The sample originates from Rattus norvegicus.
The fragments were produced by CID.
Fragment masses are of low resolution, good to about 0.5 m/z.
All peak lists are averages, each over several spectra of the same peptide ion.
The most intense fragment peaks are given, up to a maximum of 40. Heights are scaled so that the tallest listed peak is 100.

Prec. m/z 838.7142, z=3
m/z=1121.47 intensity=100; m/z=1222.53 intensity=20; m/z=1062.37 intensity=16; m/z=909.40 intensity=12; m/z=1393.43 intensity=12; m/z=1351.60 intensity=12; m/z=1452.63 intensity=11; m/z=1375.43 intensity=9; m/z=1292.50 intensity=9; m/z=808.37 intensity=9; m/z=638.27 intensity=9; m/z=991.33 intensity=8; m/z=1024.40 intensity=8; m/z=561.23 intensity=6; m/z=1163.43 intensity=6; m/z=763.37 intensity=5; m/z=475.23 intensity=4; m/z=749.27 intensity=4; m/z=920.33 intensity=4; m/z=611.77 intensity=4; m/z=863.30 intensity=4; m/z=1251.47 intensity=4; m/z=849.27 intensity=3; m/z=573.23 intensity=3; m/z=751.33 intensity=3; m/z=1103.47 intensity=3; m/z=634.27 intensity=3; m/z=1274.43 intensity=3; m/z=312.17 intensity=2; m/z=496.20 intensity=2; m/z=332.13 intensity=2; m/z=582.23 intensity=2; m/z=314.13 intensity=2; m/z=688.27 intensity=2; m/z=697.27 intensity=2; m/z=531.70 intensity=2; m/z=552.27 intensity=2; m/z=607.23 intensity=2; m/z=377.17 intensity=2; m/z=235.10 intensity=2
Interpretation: AAPHQEDNQATETPDTGLYYHR
Posterior probability: 0.99
Molecular formula: C107H156N32O39
Monoisotopic mass: 2513.1207 Da
Share of listed intensity explained: 86%
Order not shown by the fragments: A1-H4, Q5-E6, H21-R22
Explained peaks: 312.17 y2; 377.17 b4; 475.23 y3; 496.20 b9²⁺; 561.23 y9²⁺; 573.23 b11-H2O²⁺; 611.77 y10²⁺; 634.27 b6; 638.27 y4; 749.27 b7; 751.33 y5; 808.37 y6; 863.30 b8; 909.40 y7; 991.33 b9; 1024.40 y8; 1062.37 b10; 1103.47 y9-H2O; 1121.47 y9; 1163.43 b11; 1222.53 y10; 1274.43 b12-H2O; 1292.50 b12; 1351.60 y11; 1393.43 b13; 1452.63 y12